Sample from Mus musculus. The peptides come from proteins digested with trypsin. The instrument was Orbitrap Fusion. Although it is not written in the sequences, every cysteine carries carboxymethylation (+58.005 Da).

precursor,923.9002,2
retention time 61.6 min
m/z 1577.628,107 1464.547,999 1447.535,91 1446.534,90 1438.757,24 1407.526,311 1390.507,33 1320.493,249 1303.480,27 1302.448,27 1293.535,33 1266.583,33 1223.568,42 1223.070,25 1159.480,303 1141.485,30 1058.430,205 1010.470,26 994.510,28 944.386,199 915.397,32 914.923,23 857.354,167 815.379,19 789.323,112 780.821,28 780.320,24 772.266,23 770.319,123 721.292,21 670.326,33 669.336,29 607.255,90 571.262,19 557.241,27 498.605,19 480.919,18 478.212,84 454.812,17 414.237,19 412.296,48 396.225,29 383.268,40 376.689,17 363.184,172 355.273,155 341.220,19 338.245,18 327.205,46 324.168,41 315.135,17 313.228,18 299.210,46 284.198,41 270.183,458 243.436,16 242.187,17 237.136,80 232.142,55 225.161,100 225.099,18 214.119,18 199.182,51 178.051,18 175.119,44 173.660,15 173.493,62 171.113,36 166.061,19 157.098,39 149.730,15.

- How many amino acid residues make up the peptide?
  It contains 17 residues.

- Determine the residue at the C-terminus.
  Arginine, symbol R.

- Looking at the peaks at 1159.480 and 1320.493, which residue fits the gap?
  Spacing 161.013 -> cysteine (C) with carboxymethylation, residue mass 161.015.

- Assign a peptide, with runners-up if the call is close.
  VGLIGSCTNSSYEDMGR
ID confidence: very strong

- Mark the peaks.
  b2 157.098
internal GL 171.113
y1 175.119
y2 232.142
a3 242.187
b3 270.183
internal GLI 284.198
internal GLIG 341.220
a4 355.273
y3 363.184
b4 383.268
y4 478.212
y5 607.255
b7-H2O 670.326
y6 770.319
y14-H2O++ 780.320
y14-H2O++ 13C 780.821
y14++ 789.323
y7 857.354
precursor-NH3++ 915.397
y8 944.386
y9 1058.430
y10 1159.480
y11 1320.493
y12-NH3 1390.507
y12 1407.526
y13-H2O 1446.534
y13-NH3 1447.535
y13 1464.547
y14 1577.628